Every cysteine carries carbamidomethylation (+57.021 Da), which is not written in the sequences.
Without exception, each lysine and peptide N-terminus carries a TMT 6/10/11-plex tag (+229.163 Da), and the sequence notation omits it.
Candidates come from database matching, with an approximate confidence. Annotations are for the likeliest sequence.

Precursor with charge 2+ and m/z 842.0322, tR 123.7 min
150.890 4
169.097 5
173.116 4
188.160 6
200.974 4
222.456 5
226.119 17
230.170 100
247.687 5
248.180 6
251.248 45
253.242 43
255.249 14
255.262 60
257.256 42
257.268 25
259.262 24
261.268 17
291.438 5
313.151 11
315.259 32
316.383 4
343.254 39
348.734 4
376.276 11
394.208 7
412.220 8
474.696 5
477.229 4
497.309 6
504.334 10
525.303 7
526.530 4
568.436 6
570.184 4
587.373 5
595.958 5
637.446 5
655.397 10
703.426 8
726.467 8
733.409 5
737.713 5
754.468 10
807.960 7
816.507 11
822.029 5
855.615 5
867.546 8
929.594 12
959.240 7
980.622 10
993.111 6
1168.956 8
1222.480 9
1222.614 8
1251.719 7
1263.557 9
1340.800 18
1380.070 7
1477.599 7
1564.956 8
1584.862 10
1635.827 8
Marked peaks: 230.170 is intact tag | 343.254 is b1 | 315.259 is a1 | 1340.800 is y10 | 929.594 is y6 | 313.151 is internal-PQS | 376.276 is y1 | 816.507 is y5 | 504.334 is y2 | 754.468 is b5 | 980.622 is b7 | 655.397 is b4 | 867.546 is b6 | 703.426 is y4 | 726.467 is a5 | 412.220 is internal-PQSV | 525.303 is internal-PQSVL
Ranked matches:
#1 LPQSVLLQAQK (prob. 99%)
Modifications: only the fixed ones | Molecular formula: C71[13C]8H137N17[15N]2O20 | Calculated mass: 1682.0496 Da | Share of listed intensity explained: 38% | Measured neutral mass: 1682.050 Da | Order taken from the database: P2-S4, Q8-A9

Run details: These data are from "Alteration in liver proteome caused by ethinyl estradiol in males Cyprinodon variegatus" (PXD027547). Origin (species): Cyprinodon variegatus. Recorded for this sample: run type: fraction series; material: liver; sex: male; TMT mix: 5 ethinyl estradiol 100 ng/L pools and 5 solvent control (DMSO) pools; time: 7 days exposure. Enzyme used for proteolysis: trypsin. Acquisition was done on LTQ Orbitrap Elite.